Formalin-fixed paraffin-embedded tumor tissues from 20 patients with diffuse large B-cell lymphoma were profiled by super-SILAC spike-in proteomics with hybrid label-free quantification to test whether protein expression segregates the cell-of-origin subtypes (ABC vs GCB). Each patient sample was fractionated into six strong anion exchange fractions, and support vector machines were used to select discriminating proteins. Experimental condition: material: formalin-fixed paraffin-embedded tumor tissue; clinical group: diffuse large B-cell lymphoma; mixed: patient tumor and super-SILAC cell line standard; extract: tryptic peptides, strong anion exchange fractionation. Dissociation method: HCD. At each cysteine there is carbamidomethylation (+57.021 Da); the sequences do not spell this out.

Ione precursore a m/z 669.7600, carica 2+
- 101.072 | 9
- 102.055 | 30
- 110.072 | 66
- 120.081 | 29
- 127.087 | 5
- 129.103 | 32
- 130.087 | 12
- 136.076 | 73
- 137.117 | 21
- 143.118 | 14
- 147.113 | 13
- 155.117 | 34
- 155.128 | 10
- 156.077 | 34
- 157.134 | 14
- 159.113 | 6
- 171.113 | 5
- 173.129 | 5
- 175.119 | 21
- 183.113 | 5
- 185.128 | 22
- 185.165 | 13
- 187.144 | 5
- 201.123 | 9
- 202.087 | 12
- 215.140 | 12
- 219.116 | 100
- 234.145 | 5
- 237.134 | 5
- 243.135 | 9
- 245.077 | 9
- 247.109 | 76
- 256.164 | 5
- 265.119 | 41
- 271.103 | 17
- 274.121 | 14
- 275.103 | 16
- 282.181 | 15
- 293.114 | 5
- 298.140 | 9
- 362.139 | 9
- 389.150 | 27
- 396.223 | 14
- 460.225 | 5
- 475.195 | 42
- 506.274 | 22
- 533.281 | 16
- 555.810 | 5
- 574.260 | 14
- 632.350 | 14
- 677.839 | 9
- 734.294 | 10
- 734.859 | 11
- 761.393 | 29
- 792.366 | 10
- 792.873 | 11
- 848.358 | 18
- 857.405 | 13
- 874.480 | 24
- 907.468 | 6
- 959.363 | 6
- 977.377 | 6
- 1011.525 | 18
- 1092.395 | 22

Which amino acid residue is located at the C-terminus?
Histidine, H.

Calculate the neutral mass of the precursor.
With 1.00728 as the proton mass, (m/z − 1.00728) × 2 = 1337.505 Da.

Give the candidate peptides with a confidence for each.
M(+15.99)VDENCVGFDH (very strong)

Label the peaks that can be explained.
102.055: imm E
110.072: imm H
120.081: imm F
156.077: y1
183.113: b2-64
219.116: a2
247.109: b2
271.103: y2
298.140: b3-64
362.139: b3
475.195: y4
574.260: y5
734.294: y6
959.363: y8-18
977.377: y8
1092.395: y9

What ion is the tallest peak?
m/z 219.116 = a2; the first 2 residues (MV), charge 1+, minus CO.

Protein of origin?
Multifunctional protein CAD (CAD, P27708), residues 782 to 792.